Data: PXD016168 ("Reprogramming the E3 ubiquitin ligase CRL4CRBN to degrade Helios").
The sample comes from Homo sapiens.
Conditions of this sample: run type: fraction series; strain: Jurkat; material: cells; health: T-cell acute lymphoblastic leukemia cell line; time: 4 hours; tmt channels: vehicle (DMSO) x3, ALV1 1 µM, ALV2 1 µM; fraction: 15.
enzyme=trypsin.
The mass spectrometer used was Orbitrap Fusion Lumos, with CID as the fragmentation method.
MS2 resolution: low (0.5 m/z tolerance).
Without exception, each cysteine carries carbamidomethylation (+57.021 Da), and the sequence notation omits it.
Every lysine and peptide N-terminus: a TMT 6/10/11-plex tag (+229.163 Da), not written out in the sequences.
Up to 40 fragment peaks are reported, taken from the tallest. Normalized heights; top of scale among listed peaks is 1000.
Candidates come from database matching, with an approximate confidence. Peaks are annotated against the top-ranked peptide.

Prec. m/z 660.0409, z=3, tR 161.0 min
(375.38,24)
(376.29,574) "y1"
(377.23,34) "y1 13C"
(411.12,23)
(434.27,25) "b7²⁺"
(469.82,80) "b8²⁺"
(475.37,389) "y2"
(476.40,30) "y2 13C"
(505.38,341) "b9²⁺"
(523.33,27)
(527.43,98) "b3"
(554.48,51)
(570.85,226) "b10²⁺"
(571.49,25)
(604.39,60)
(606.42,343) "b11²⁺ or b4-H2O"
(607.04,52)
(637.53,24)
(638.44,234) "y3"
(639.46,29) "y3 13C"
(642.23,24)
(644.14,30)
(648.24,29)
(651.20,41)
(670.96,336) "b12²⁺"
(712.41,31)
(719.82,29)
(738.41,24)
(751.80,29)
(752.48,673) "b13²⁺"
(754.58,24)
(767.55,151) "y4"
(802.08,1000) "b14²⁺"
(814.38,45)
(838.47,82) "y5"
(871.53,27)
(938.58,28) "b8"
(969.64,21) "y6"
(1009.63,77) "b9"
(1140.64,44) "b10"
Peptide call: ALLPGEGAAMAEYVK
Probability: 0.99
PTMs: only the fixed ones | Molecular formula: C84[13C]8H150N18[15N]2O25S | Intensity explained: 89% | Backbone bonds with an ion: 9 of 14 | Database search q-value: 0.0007